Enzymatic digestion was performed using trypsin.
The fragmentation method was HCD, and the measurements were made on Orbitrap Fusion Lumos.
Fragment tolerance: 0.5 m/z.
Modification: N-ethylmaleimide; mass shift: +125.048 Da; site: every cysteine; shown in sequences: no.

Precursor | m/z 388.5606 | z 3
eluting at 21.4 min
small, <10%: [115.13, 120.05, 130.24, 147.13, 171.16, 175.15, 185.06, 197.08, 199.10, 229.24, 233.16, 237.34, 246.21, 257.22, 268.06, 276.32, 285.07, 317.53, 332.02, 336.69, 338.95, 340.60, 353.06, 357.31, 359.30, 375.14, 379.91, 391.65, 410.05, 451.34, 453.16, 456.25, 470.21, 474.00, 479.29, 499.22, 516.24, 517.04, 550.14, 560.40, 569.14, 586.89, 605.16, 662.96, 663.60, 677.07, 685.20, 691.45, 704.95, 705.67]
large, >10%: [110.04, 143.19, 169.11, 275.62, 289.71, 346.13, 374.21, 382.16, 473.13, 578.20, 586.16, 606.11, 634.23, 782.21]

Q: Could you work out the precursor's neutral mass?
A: Evaluating 3 × (m/z − 1.00728) gives 1162.660 Da.

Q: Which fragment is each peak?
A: 175.15 = y1 +R, 246.21 = y2 +A, 374.21 = y3 +Q, 473.13 = y4 +V, 586.16 = y5 +I, 782.21 = y7 +PV, 391.65 = y7++, 382.16 = b3 +PFH, 479.29 = b4 +P, 578.20 = b5 +V, 289.71 = b5++, 691.45 = b6 +I, 346.13 = b6++, 110.04 = Imm-H, 120.05 = Imm-F, 375.14 = y3 13C, 474.00 = y4 13C

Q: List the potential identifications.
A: PFHPVIVQAR
Estimated confidence: firm

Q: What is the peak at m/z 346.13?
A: Peak m/z 346.13 -> b6++: the first 6 residues (PFHPVI), charge 2+.

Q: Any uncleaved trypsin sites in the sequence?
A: It has none.